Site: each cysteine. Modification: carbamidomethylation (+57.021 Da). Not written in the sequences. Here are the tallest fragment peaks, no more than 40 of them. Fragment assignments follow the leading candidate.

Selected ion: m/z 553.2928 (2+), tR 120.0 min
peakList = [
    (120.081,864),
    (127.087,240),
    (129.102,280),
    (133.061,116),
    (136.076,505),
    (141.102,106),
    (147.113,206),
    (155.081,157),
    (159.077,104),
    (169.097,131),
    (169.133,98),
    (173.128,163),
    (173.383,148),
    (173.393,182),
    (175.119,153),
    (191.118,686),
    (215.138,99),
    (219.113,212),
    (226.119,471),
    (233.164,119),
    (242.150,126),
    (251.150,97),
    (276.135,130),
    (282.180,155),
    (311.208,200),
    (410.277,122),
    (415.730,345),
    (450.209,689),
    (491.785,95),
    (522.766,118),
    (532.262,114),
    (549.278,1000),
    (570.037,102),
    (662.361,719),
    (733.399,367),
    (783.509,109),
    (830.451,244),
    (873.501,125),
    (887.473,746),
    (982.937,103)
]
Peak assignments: y1 +R (175.119), y3 +GW[+31.9898] (450.209), y4 +V (549.278), y5 +L (662.361), y6 +A (733.399), y7 +P (830.451), y7^2 (415.730), y8 +G (887.473), b2 +AF (219.113), b3 +G (276.135), a2 (191.118), internal GP-CO (127.087), internal PA-CO (141.102), internal GP (155.081), internal PA (169.097), internal GPA (226.119), internal PAL (282.180), imm F (120.081)
Possible identities: {"AFGPALVGW[+31.9898]R": "very likely"}
Modifications: dioxidation on W9 | Intensity explained: 69% | Cleavages seen: 7 of 9 | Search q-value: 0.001 | Precursor neutral mass: 1104.571 Da | Stretches of unproven order: A1-F2, G8-W9

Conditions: Fecal microbes isolated by differential centrifugation; triflic acid protein extraction, reduction, alkylation, trypsin digestion (or FP-probe streptavidin enrichment); C18 desalting; 4 h nano C18 gradient; Orbitrap Fusion DDA, MS1 120K, MS2 30K. Recorded for this sample: organism: human gut microbiota; material: fecal microbes (stool). The digest was prepared with trypsin. Fragmentation by HCD; spectra measured on Orbitrap Fusion.